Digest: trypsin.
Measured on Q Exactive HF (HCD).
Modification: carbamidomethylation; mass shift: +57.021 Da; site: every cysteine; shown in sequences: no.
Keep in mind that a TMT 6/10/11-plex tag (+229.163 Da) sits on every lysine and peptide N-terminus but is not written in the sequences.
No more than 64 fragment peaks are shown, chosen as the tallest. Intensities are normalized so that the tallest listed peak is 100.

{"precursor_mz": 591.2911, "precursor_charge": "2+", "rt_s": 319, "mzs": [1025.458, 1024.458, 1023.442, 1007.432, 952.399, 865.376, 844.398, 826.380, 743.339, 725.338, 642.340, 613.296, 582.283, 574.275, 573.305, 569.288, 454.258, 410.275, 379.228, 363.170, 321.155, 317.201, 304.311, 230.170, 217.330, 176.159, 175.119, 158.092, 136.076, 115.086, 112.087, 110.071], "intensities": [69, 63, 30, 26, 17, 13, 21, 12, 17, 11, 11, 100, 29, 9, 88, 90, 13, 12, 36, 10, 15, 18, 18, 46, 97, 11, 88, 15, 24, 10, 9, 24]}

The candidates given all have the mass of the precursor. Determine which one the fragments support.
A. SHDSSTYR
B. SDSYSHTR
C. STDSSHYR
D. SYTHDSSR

Answer: A
Matches among the b and y ions: 8 for A, 3 for B, 4 for C and 3 for D.

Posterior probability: 99%
Interpreted peaks: 110.071 -> imm. H, 112.087 -> imm. R-NH3, 136.076 -> imm. Y, 158.092 -> y1-NH3, 175.119 -> y1, 230.170 -> whole tag, 317.201 -> b1, 321.155 -> y2-NH3, 363.170 -> b5-H2O^2, 454.258 -> b2, 569.288 -> b3, 582.283 -> parent-H2O^2, 613.296 -> y5, 725.338 -> b5-H2O, 743.339 -> b5, 826.380 -> b6-H2O, 844.398 -> b6, 865.376 -> y7